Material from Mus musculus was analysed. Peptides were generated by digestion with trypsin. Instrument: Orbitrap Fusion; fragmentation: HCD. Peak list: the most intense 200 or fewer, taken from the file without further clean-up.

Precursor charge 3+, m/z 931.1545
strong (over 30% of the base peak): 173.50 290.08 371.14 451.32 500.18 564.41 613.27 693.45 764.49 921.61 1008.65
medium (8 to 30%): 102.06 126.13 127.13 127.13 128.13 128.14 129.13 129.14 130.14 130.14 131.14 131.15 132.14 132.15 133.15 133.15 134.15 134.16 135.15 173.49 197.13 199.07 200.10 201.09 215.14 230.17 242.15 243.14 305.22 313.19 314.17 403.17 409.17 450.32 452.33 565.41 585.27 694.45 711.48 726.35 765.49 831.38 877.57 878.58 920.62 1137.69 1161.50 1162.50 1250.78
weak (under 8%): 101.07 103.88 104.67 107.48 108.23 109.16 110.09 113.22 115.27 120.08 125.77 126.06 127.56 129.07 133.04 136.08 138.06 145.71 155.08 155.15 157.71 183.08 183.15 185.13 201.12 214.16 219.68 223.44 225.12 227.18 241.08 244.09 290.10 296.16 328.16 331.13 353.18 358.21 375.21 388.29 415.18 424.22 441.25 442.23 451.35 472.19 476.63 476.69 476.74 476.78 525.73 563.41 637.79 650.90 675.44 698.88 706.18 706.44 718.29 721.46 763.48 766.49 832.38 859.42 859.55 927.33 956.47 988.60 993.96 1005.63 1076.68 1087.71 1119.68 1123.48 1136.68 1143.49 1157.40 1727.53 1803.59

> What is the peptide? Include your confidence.
LEGDSTDLSDQIAELQAQIAELK[TMTpro], 99%

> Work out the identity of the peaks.
451.32 y1, 564.41 y2, 693.45 y3, 764.49 y4, 877.57 y5, 1005.63 y6, 1076.68 y7, 243.14 b2, 415.18 b4, 718.29 b7, 831.38 b8, 1161.50 b11, 675.44 y3-H2O, 988.60 y6-NH3, 650.90 y9-NH3++, 225.12 b2-H2O, 1143.49 b11-H2O, 215.14 a2, 296.16 internal IAE-H2O, 313.19 internal QIA, 314.17 internal IAE, 328.16 internal QAQ, 331.13 internal SDQ, 441.25 internal LQAQ, 442.23 internal QIAE, 101.07 immonium Q, 102.06 immonium E, 305.22 whole tag, 126.13 reporter ion, 127.13 reporter ion, 127.13 reporter ion, 128.13 reporter ion, 128.14 reporter ion, 129.13 reporter ion, 129.14 reporter ion, 130.14 reporter ion, 130.14 reporter ion, 131.14 reporter ion, 131.15 reporter ion, 132.14 reporter ion, 132.15 reporter ion, 133.15 reporter ion, 133.15 reporter ion, 134.15 reporter ion, 134.16 reporter ion, 135.15 reporter ion, 452.33 y1 M+1, 565.41 y2 M+1, 694.45 y3 M+1, 765.49 y4 M+1, 766.49 y4 M+2, 832.38 b8 M+1, 878.58 y5 M+1, 1162.50 b11 M+1

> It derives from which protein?
Myosin-9 (Myh9, Q8VDD5), residues 1053 to 1075.

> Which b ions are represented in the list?
b2, b4, b7, b8 and b11.

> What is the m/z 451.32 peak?
Assignment for m/z 451.32: y1, i.e. the last residue (K), charge 1+.

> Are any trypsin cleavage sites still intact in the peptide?
Count: 0.